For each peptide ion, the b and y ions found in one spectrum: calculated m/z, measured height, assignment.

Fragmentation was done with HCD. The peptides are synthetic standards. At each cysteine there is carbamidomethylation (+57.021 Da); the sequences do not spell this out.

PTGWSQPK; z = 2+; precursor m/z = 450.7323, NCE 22
-----
147.113  12 [y1]
199.108  47 [b2]
244.166  26 [y2]
256.129  4 [b3]
459.256  13 [y4]
645.336  9 [y5]
657.299  10 [b6]
702.357  100 [y6]
803.405  65 [y7]
-----

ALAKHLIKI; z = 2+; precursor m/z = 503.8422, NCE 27
-----
132.102  32 [y1]
185.128  31 [b2]
260.197  94 [y2]
411.782  45 [y7++]
438.295  46 [b8++]
468.324  13 [y8++]
634.404  32 [b6]
747.488  100 [b7]
822.556  34 [y7]
-----

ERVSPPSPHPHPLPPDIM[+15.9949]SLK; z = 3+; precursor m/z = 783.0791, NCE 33
-----
147.113  33 [y1]
260.197  6 [y2]
347.229  8 [y3]
458.744  18 [y8++]
472.251  5 [b4]
494.254  43 [b9++]
494.264  43 [y4]
542.780  8 [b10++]
607.348  14 [y5]
611.310  74 [b11++]
659.836  5 [b12++]
716.378  51 [b13++]
753.389  31 [b7]
764.905  5 [b14++]
870.944  50 [b16++]
916.481  56 [y8]
927.487  16 [b17++]
987.501  100 [b9]
1126.618  57 [y10]
1221.612  7 [b11]
1263.677  6 [y11]
-----

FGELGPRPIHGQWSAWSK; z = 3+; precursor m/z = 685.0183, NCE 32
-----
147.113  100 [y1]
205.097  39 [b2]
234.145  57 [y2]
334.140  37 [b3]
420.224  23 [y3]
543.759  17 [y9++]
552.801  17 [b10++]
578.293  29 [y5]
581.312  25 [b11++]
645.341  27 [b12++]
738.381  15 [b13++]
757.399  12 [b7]
764.373  24 [y6]
775.405  33 [y13++]
781.897  12 [b14++]
803.916  72 [y14++]
817.415  39 [b15++]
860.458  33 [y15++]
949.453  33 [y8]
953.490  61 [y17++]
967.536  24 [b9]
1104.595  12 [b10]
-----

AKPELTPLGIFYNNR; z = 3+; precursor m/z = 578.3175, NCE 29
-----
175.119  5 [y1]
200.139  15 [b2]
202.106  1 [y3++]
283.638  6 [y4++]
289.162  7 [y2]
297.192  1 [b3]
320.687  3 [b6++]
357.172  55 [y5++]
369.213  16 [b7++]
403.205  52 [y3]
413.714  5 [y6++]
425.755  2 [b8++]
454.266  14 [b9++]
510.808  5 [b10++]
539.319  4 [b5]
547.293  11 [y9++]
566.268  93 [y4]
584.342  1 [b11++]
597.817  2 [y10++]
640.366  19 [b6]
665.874  1 [b12++]
713.337  100 [y5]
737.419  2 [b7]
767.407  3 [y13++]
826.421  7 [y6]
850.503  6 [b8]
883.442  31 [y7]
907.525  41 [b9]
996.526  3 [y8]
1020.609  18 [b10]
1093.579  5 [y9]
1167.677  2 [b11]
1194.627  1 [y10]
1307.711  1 [y11]
-----